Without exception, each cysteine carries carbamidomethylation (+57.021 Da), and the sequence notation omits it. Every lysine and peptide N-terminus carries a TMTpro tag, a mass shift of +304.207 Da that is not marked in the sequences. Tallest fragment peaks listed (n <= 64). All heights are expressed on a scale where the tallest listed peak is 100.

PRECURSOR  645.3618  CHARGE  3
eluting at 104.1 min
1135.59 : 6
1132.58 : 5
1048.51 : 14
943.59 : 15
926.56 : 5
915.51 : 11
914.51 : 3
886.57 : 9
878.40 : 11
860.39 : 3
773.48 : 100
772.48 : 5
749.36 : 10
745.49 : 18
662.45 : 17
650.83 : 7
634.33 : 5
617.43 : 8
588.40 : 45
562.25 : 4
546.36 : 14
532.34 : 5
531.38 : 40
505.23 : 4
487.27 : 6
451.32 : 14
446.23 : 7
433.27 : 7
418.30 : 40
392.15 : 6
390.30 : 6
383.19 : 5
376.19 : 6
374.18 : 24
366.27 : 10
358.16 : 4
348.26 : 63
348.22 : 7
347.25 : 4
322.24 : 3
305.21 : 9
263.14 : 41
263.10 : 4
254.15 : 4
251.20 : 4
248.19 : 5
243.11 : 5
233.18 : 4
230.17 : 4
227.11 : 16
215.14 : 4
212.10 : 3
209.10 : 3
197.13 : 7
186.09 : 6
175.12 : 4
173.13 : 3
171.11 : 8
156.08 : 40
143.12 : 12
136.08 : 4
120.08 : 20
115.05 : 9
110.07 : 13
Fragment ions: 156.08 (y1); 227.11 (y2); 374.18 (y3); 487.27 (y4); 634.33 (y5); 749.36 (y6); 878.40 (y7); 1048.51 (y9); 418.30 (b1); 531.38 (b2); 588.40 (b3); 773.48 (b5); 886.57 (b6); 943.59 (b7); 209.10 (y2-H2O); 860.39 (y7-H2O); 926.56 (b7-NH3); 390.30 (a1); 745.49 (a5); 115.05 (internal GG); 143.12 (internal LG-CO); 171.11 (internal LG); 186.09 (internal GQ); 243.11 (internal GGQ); 263.10 (internal DF); 358.16 (internal LED); 376.19 (internal DFI); 392.15 (internal EDF); 505.23 (internal LEDF); 110.07 (immonium H); 120.08 (immonium F); 305.21 (tag ion)
Proposed sequence: LLGGQIGLEDFIFAH [90%]; alternatively LLGGQLGLEDFIFAH [10%]
Mods: only the fixed ones; Elemental formula: C85[13C]7H141N19[15N]2O24; Theoretical neutral mass: 1933.0634 Da; Explained intensity: 64%; Measured neutral mass: 1933.064 Da; Specificity: one end was not made by the enzyme

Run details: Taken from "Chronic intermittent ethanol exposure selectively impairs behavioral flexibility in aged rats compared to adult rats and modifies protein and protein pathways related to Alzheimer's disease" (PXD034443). The sample was sourced from Rattus norvegicus. Sample conditions: material: hippocampus; time: aged (70 weeks old at start); tmt mix: ethanol gavage and water gavage rats; fraction: 12. Protease: trypsin. Data were collected on Q Exactive HF.